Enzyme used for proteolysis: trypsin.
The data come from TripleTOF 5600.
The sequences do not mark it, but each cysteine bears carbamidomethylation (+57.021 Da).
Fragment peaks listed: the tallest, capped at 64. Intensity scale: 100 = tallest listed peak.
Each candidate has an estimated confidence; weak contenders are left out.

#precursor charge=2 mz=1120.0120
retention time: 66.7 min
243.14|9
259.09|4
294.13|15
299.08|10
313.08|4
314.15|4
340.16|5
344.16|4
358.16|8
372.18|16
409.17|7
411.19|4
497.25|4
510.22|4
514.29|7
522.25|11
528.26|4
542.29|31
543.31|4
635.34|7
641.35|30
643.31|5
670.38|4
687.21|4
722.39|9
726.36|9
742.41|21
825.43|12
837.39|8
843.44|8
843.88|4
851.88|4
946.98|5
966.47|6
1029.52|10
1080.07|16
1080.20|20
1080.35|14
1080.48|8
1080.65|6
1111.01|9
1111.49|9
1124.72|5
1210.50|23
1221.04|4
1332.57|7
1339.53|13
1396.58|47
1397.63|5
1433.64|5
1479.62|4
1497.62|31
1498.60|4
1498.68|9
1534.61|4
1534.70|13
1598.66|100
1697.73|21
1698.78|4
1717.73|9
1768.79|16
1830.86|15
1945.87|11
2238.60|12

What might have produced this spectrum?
{"LEEVAVTTGEEDEDSLLDM(+15.99)K": "99%"}

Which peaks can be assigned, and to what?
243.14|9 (b_2)
259.09|4 (unknown)
294.13|15 (unknown)
299.08|10 (unknown)
313.08|4 (unknown)
314.15|4 (unknown)
340.16|5 (unknown)
344.16|4 (unknown)
358.16|8 (internal-EEV)
372.18|16 (unknown)
409.17|7 (y_3)
411.19|4 (unknown)
497.25|4 (unknown)
510.22|4 (unknown)
514.29|7 (unknown)
522.25|11 (unknown)
528.26|4 (unknown)
542.29|31 (b_5)
543.31|4 (unknown)
635.34|7 (y_5)
641.35|30 (b_6)
643.31|5 (unknown)
670.38|4 (unknown)
687.21|4 (unknown)
722.39|9 (unknown)
726.36|9 (unknown)
742.41|21 (b_7)
825.43|12 (b_8-H2O)
837.39|8 (y_7)
843.44|8 (b_8)
843.88|4 (unknown)
851.88|4 (unknown)
946.98|5 (unknown)
966.47|6 (unknown)
1029.52|10 (b_10)
1080.07|16 (unknown)
1080.20|20 (unknown)
1080.35|14 (unknown)
1080.48|8 (unknown)
1080.65|6 (unknown)
1111.01|9 (precursor-H2O++)
1111.49|9 (precursor-NH3++)
1124.72|5 (unknown)
1210.50|23 (y_10)
1221.04|4 (unknown)
1332.57|7 (unknown)
1339.53|13 (unknown)
1396.58|47 (y_12)
1397.63|5 (unknown)
1433.64|5 (unknown)
1479.62|4 (y_13-H2O)
1497.62|31 (y_13)
1498.60|4 (unknown)
1498.68|9 (unknown)
1534.61|4 (unknown)
1534.70|13 (unknown)
1598.66|100 (y_14)
1697.73|21 (y_15)
1698.78|4 (unknown)
1717.73|9 (unknown)
1768.79|16 (y_16)
1830.86|15 (b_17)
1945.87|11 (b_18)
2238.60|12 (unknown)

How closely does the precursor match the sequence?
Expected m/z 1120.0121; deviation -0.1 ppm.

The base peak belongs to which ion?
m/z 1598.66 is y_14: the last 14 residues (TTGEEDEDSLLDMK), charge 1+.